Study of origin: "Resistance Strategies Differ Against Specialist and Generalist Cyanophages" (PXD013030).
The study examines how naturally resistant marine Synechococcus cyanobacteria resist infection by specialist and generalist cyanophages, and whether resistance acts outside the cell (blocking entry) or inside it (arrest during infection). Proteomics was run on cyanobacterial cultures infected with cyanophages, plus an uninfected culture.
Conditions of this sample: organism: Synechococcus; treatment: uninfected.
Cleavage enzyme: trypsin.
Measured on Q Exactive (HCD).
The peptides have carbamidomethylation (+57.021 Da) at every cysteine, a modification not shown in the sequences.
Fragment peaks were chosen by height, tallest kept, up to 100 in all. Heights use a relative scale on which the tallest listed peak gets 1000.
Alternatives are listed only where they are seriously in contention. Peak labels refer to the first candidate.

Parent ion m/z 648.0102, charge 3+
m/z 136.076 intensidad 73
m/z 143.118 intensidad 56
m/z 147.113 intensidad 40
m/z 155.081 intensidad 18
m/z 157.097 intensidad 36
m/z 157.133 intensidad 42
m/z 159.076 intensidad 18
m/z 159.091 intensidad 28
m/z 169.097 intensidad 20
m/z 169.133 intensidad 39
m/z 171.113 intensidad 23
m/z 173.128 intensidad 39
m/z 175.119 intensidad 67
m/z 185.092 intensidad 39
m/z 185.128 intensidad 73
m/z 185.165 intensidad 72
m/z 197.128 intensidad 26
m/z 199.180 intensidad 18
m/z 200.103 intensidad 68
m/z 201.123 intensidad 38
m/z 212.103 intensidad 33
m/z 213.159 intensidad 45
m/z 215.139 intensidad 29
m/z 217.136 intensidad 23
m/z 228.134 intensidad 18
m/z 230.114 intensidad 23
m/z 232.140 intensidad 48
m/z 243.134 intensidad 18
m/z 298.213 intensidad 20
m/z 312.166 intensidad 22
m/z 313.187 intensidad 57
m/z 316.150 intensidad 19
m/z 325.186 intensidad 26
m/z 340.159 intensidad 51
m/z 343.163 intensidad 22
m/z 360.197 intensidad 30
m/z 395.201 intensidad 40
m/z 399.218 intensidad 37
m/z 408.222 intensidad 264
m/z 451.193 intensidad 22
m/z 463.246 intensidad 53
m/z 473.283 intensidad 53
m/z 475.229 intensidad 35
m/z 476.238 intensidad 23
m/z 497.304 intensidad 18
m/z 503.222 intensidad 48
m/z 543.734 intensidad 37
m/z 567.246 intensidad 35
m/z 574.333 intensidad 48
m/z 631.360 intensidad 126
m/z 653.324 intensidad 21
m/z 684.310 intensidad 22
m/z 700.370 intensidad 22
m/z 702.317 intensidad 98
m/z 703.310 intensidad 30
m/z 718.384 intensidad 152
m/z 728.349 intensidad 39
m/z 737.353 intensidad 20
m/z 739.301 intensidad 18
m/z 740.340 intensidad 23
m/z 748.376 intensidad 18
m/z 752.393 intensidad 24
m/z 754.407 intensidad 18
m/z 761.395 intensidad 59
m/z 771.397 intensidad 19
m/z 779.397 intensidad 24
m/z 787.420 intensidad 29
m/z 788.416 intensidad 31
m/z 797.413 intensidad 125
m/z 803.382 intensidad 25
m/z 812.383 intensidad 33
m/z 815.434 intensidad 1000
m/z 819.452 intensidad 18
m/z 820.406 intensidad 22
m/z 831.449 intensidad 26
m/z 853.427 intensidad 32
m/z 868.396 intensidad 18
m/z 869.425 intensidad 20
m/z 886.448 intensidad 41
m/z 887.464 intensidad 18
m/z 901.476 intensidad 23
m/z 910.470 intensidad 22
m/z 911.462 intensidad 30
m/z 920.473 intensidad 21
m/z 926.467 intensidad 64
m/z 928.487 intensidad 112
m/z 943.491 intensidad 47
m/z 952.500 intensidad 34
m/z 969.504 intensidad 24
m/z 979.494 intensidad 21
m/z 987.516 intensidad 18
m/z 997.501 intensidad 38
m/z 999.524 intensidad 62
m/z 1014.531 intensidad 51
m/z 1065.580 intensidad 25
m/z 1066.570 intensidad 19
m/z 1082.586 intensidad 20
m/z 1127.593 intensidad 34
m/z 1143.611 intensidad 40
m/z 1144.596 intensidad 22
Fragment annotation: y(1) at 175.12, y(2) at 232.14, y(3) at 360.20, y(4) at 473.28, y(5) at 574.33, y(6) at 631.36, y(7) at 718.38, y(8) at 815.43, y(8)++ at 408.22, y(9) at 943.49, y(10) at 1014.53, b(5) at 340.16, b(6) at 503.22, b(8) at 702.32, b(10) at 928.49, b(11) at 999.52, b(12) at 1127.59, y(7)-H2O at 700.37, y(8)-H2O at 797.41, y(8)-H2O++ at 399.22, y(9)-NH3 at 926.47, y(9)-H2O++ at 463.25, y(10)-NH3 at 997.50, b(8)-H2O at 684.31, b(10)-H2O at 910.47, b(10)-NH3 at 911.46, a(5) at 312.17, a(6) at 475.23, internal GP at 155.08, internal PS-CO at 157.10, internal AI-CO at 157.13, internal GT at 159.08, internal PA at 169.10, internal PS at 185.09, internal AI at 185.13, internal TL-H2O at 197.13, internal QA at 200.10, internal GGP at 212.10, internal TL at 215.14, internal AIL at 298.21, internal QAI at 313.19, internal PSGT at 343.16, imm. Y at 136.08
ID: GGGPAYQAILAQPSGTLQGR
Match probability: 99%
Other possibilities: nothing close
Modifications: none | Formula: C84H136N26O27 | Matched intensity: 68% | Bonds covered: 13 of 19 | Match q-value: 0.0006